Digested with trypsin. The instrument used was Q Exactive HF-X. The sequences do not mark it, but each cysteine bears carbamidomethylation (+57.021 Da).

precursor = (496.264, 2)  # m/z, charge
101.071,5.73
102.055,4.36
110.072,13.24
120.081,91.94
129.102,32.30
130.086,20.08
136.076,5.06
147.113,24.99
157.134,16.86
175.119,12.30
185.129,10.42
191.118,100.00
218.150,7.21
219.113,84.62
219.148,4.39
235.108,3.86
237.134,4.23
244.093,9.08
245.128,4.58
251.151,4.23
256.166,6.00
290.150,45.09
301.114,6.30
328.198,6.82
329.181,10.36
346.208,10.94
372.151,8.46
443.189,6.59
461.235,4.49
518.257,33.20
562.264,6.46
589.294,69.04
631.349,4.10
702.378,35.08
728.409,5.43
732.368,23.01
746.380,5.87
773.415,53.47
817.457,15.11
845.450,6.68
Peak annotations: 101.071 (Imm-Q), 120.081 (Imm-F), 129.102 (y1-18), 130.086 (y1-17), 147.113 (y1), 157.134 (int. AL-28), 185.129 (int. AL), 191.118 (a2), 218.150 (y2), 219.113 (b2), 244.093 (int. DQ), 256.166 (int. ALA), 290.150 (b3), 301.114 (int. GDQ), 328.198 (y3-18), 329.181 (y3-17), 346.208 (y3), 372.151 (int. AGDQ), 461.235 (y4), 518.257 (y5), 589.294 (y6), 702.378 (y7), 773.415 (y8)
Peptide call: AFALAGDQAK
Probability: 0.99
Modifications: none; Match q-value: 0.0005; Precursor neutral mass: 990.513 Da